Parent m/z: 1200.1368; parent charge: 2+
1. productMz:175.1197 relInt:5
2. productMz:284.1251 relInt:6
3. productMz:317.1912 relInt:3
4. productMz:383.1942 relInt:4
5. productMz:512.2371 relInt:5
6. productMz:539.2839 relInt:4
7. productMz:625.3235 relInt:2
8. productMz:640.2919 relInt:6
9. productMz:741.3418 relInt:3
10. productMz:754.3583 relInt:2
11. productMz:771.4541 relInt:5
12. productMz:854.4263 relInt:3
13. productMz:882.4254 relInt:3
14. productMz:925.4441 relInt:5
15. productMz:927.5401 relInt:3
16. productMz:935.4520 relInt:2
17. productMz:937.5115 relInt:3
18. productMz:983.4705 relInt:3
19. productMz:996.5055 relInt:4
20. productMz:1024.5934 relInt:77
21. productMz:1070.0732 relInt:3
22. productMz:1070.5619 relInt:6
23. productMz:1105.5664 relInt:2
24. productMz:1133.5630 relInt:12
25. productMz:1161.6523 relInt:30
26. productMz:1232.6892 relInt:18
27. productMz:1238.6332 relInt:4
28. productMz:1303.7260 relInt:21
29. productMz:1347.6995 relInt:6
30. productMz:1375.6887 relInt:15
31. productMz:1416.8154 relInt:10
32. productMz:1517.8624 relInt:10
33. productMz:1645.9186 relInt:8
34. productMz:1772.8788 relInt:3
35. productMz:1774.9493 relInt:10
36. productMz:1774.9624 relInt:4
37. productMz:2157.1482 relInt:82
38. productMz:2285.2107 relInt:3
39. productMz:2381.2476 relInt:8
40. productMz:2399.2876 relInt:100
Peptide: IEPGEVEQTLAAHPGVGQAVVAAR
Confidence in the match: 0.99
Molecular formula: C104H171N31O34; Share of listed intensity explained: 90%; Protein: Tyrocidine synthase 3 (tycC3, A0ABY3YY77); Taxon: Streptomyces rimosus; Precursor neutral mass: 2398.259 Da; Residues the ladder does not order: I1-E2, P3-E5, G15-V16, G17-V21
Fragment ions:
2399.29 → precursor
2157.15 → y22
1024.59 → y11
1161.65 → y12
1303.73 → y14
1232.69 → y13
1375.69 → b13
1416.82 → y15
1517.86 → y16
1774.95 → y18
1645.92 → y17
284.13 → int(EPG)
1070.56 → y22-NH3 2+
640.29 → int(PGEVEQ)
1347.70 → a13
771.45 → y8
512.24 → int(PGEVE)
175.12 → y1
383.19 → int(PGEV)
1238.63 → b12
1070.07 → y22-H2O 2+
983.47 → b9
854.43 → a8
882.43 → b8
937.51 → y19 2+
927.54 → y10
317.19 → y3
625.32 → b6
754.36 → b7

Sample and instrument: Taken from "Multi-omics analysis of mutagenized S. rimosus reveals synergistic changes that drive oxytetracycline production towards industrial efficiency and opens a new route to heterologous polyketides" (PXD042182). organism=Streptomyces rimosus subsp. rimosus. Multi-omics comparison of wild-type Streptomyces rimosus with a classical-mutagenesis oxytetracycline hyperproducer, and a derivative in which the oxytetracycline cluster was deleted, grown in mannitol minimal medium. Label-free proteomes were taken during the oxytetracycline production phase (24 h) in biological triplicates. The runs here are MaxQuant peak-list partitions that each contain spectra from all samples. Sample conditions: material: cells. Protease: trypsin. Data acquired on Q Exactive HF. The software merged each recognised isotope cluster into one peak at charge 1.